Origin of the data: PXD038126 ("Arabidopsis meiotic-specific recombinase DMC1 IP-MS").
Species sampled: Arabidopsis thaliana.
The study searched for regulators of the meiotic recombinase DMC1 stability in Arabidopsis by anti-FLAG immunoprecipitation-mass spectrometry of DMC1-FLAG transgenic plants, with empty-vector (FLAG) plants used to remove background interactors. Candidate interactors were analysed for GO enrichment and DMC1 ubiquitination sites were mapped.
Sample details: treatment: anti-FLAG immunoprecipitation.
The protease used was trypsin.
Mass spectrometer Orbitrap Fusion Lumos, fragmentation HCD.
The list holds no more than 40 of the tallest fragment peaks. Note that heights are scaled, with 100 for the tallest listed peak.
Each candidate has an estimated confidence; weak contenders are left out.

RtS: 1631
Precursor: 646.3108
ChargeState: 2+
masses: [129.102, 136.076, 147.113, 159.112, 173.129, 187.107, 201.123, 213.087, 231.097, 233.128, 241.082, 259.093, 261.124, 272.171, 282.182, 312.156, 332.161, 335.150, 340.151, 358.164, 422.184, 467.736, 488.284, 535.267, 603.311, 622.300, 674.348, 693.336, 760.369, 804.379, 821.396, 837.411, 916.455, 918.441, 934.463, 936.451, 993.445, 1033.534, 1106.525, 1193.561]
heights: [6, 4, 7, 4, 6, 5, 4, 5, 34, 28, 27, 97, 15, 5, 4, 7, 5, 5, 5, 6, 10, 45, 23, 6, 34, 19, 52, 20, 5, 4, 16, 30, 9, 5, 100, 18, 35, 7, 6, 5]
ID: EEVPYAN(deam)GNGLK
Probability correct: 0.98
Runners-up: n/a
Intensity explained: 72%
Backbone bonds with an ion: 7 of 11
Measured neutral mass: 1290.607 Da
Assigned peaks: 129.102 [y1-H2O] | 136.076 [imm Y] | 147.113 [y1] | 231.097 [a2] | 233.128 [int(PY-CO)] | 241.082 [b2-H2O] | 259.093 [b2] | 261.124 [int(PY)] | 332.161 [int(PYA)] | 340.151 [b3-H2O] | 358.164 [b3] | 467.736 [y9++] | 488.284 [y5] | 603.311 [y6] | 674.348 [y7] | 837.411 [y8] | 934.463 [y9] | 1033.534 [y10]